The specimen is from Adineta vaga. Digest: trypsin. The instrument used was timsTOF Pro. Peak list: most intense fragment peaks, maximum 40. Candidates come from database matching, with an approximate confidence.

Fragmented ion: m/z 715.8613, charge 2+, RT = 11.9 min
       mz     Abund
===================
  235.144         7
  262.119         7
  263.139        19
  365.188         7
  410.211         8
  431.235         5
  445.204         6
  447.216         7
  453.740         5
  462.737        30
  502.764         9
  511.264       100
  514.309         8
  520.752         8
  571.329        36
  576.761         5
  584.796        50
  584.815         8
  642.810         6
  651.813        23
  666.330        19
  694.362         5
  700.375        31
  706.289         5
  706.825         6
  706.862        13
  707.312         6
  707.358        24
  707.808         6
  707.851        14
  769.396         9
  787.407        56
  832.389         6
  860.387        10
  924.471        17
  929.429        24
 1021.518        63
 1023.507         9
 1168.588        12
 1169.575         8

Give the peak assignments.
514.309 (y_4) | 571.329 (y_5) | 700.375 (y_6) | 787.407 (y_7) | 924.471 (y_8) | 462.737 (y_8++) | 1021.518 (y_9) | 511.264 (y_9++) | 1168.588 (y_10) | 584.796 (y_10++) | 666.330 (y_11++) | 263.139 (b_2) | 410.211 (b_3) | 860.387 (b_7) | 642.810 (b_11++) | 769.396 (y_7-H2O) | 235.144 (a_2) | 706.862 (parent-H2O++) | 707.358 (parent-NH3++)

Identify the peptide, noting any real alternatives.
VYFPHSEGPNRK, 99%

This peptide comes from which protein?
NADP-dependent oxidoreductase domain-containing protein (OKA104_LOCUS33577, A0A814P1V1, Adineta steineri), residues 106 to 117.

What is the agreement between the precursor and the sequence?
The deviation from the calculated m/z of 715.8624 is -1.5 ppm.

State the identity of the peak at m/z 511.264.
m/z 511.264 = y_9++; the last 9 residues (PHSEGPNRK), charge 2+.

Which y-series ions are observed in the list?
y4, y5, y6, y7, y8, y9, y10 and y11.